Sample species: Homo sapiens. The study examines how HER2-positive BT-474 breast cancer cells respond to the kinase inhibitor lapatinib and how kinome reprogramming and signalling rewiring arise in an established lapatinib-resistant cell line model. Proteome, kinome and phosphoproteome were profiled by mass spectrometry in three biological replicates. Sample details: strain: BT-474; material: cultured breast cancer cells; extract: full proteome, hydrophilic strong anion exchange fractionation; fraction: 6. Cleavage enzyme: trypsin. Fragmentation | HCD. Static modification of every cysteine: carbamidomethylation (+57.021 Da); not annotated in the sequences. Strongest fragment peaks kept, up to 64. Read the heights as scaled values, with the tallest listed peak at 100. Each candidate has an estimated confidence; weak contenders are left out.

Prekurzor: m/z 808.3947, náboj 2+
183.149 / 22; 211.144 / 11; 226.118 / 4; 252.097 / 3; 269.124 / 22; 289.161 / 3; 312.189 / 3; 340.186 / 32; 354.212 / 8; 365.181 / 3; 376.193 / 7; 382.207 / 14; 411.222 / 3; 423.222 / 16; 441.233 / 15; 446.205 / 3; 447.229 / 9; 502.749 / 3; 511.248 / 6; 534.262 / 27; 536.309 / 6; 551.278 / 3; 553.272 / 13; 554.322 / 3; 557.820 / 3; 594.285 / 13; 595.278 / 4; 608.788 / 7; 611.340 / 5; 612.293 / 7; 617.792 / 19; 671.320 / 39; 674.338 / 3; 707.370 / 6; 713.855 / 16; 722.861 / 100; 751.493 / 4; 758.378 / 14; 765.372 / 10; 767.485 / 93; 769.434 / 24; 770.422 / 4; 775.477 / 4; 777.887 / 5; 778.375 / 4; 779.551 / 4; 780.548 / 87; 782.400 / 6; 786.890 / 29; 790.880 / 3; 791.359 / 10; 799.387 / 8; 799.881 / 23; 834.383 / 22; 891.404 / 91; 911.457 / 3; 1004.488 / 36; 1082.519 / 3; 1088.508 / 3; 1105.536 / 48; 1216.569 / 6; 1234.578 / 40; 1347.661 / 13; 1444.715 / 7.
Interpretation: (carb)-GAPIETLGYHSASNR 99%
Modifications: carbamylation on the N-terminus
Mass error: -0.1 ppm
Matched intensity: 69%
Cleavages seen: 13 of 14
Protein's organism: Homo sapiens
Precursor neutral mass: 1614.775 Da
Ions assigned: {"y2": 289.161, "y3": 376.193, "y4": 447.229, "y5": 534.262, "y6": 671.320, "y7": 834.383, "y8": 891.404, "y8^2": 446.205, "y9": 1004.488, "y9^2": 502.749, "y10": 1105.536, "y10^2": 553.272, "y11": 1234.578, "y11^2": 617.792, "y12": 1347.661, "y12^2": 674.338, "y13": 1444.715, "y13^2": 722.861, "y14^2": 758.378, "b3": 269.124, "b4": 382.207, "b5": 511.248, "b6": 612.293, "b8": 782.400, "b10": 1082.519, "y10-NH3": 1088.508, "y11-H2O": 1216.569, "y11-H2O^2": 608.788, "y13-H2O^2": 713.855, "b6-H2O": 594.285, "b7-H2O": 707.370, "a4": 354.212, "p-H2O^2": 799.387, "p-NH3^2": 799.881, "int(PI-CO)": 183.149, "int(PI)": 211.144, "int(PIE)": 340.186, "int(APIE)": 411.222, "int(PIET)": 441.233, "int(PIETLG)": 611.340}